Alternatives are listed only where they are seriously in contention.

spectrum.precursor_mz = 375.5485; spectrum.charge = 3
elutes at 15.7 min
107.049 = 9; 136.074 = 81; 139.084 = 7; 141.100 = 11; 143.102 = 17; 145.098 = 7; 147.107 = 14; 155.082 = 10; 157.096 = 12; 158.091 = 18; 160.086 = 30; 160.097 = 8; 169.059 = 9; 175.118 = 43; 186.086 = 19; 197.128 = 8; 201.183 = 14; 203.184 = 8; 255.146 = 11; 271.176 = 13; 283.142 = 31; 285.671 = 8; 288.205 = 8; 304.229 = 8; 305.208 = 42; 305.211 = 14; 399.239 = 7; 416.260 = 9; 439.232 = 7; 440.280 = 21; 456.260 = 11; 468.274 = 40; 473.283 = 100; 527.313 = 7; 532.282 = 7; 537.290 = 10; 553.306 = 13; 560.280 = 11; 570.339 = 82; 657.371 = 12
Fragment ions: 175.118 [y1] | 288.205 [y2] | 416.260 [y3] | 473.283 [y4] | 570.339 [y5] | 285.671 [y5^2] | 657.371 [y6] | 468.274 [b1] | 158.091 [y1-NH3] | 271.176 [y2-NH3] | 399.239 [y3-NH3] | 456.260 [y4-NH3] | 553.306 [y5-NH3] | 537.290 [b2-H2O] | 440.280 [a1] | 527.313 [a2] | 155.082 [PG internal] | 186.086 [GQ internal] | 283.142 [PGQ internal] | 136.074 [imm. Y] | 305.211 [whole tag]
ID: [iTRAQ8plex]-YSPGQLR (very high)
Mods: an iTRAQ 8-plex tag on the N-terminus | Calculated mass: 1123.6293 Da | Bonds covered: 6 of 6 | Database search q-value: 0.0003 | From protein: Matrix-remodeling-associated protein 7 (Mxra7, Q9CZH7) | Protein positions: 117-123 | Protein's organism: Mus musculus | Measured neutral mass: 1123.624 Da | Residues the ladder does not order: none

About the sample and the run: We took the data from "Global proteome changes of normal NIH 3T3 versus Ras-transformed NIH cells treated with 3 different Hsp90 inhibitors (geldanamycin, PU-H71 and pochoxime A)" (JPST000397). The biological source of the sample is Mus musculus. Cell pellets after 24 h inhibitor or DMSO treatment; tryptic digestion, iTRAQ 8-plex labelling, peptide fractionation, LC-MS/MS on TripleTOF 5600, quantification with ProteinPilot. Experimental condition: material: cultured fibroblast cells; time: 24 h treatment; medium: DMEM with 10% fetal bovine serum; mixed in run: normal NIH-3T3 and Ras-transformed NIH-3T3 cells treated with vehicle (DMSO), geldanamycin, PU-H71 or pochoxime A. The sample was digested using trypsin. The experiment used TripleTOF 5600 as its mass spectrometer.